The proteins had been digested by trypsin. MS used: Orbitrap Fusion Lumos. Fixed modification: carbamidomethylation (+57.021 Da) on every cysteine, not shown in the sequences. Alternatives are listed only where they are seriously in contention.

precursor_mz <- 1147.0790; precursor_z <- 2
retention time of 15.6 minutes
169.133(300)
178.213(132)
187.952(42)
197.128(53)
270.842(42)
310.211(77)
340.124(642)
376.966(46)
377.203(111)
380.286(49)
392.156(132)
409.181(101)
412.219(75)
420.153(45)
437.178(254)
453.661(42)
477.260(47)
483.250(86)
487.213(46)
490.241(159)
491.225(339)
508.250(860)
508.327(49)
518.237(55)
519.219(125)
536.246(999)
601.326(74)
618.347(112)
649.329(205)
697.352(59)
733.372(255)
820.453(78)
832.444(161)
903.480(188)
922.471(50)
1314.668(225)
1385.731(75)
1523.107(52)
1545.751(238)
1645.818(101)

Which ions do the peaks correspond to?
377.203	y3+
618.347	y5+
733.372	y6+
832.444	y7+
903.480	y8+
1314.668	y12+
1385.731	y13+
1545.751	y14+
340.124	b4+
437.178	b5+
536.246	b6+
649.329	b7+
601.326	y5-NH3+
420.153	b5-NH3+
518.237	b6-H2O+
519.219	b6-NH3+
409.181	a5+
508.250	a6+
169.133	PV-CO internal
197.128	PV internal
310.211	PVL internal
412.219	PSNI internal

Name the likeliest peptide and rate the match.
[Gln->pyro-Glu]-QGNGPVLVCAPSNIAVDQLTEK
Conf.: 0.99

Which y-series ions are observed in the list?
y3, y5, y6, y7, y8, y12, y13 and y14.

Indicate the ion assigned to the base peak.
The m/z 536.246 peak is b6+, meaning the first 6 residues (QGNGPV), charge 1+.